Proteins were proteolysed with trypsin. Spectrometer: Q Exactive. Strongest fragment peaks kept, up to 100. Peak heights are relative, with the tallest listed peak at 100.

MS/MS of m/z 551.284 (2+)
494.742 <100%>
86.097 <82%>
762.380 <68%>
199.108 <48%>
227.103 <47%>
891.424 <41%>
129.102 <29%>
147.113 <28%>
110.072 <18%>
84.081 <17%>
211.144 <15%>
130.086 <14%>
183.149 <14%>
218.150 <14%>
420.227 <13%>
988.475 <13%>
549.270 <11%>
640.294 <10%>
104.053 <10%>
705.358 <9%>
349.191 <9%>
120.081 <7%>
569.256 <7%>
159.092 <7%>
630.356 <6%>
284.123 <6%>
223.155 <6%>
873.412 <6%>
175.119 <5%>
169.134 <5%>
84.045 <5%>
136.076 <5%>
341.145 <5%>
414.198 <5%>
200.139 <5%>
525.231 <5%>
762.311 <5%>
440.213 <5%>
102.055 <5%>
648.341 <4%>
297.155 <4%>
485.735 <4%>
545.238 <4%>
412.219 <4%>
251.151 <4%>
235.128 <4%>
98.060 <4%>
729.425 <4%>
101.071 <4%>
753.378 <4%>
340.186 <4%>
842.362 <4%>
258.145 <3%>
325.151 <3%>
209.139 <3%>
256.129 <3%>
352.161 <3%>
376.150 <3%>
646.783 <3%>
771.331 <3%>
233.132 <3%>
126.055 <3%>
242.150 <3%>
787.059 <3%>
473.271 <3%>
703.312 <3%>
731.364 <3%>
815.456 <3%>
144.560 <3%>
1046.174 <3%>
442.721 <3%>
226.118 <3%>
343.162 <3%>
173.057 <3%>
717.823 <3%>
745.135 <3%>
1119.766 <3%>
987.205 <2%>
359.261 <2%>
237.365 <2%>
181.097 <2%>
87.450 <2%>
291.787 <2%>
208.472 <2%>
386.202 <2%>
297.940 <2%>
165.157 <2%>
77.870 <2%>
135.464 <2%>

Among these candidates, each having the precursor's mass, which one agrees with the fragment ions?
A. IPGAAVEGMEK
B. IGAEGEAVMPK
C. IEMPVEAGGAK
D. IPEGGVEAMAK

The answer is D. Matched b and y ion counts: 5 for A, 5 for B, 4 for C and 14 for D.

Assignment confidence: 99%
Labelled peaks: [(147.113, "y1"), (218.150, "y2"), (349.191, "y3"), (420.227, "y4"), (549.270, "y5"), (648.341, "y6"), (705.358, "y7"), (762.380, "y8"), (891.424, "y9"), (988.475, "y10"), (494.742, "y10++"), (211.144, "b2"), (340.186, "b3"), (753.378, "b8"), (129.102, "y1-H2O"), (130.086, "y1-NH3"), (200.139, "y2-H2O"), (873.412, "y9-H2O"), (485.735, "y10-H2O++"), (183.149, "a2"), (199.108, "internal-PE-CO"), (227.103, "internal-PE"), (284.123, "internal-PEG"), (341.145, "internal-PEGG"), (343.162, "internal-EGGV"), (440.213, "internal-PEGGV"), (569.256, "internal-PEGGVE"), (84.045, "imm. E-H2O"), (84.081, "imm. K-NH3"), (86.097, "imm. L/I"), (102.055, "imm. E"), (104.053, "imm. M")]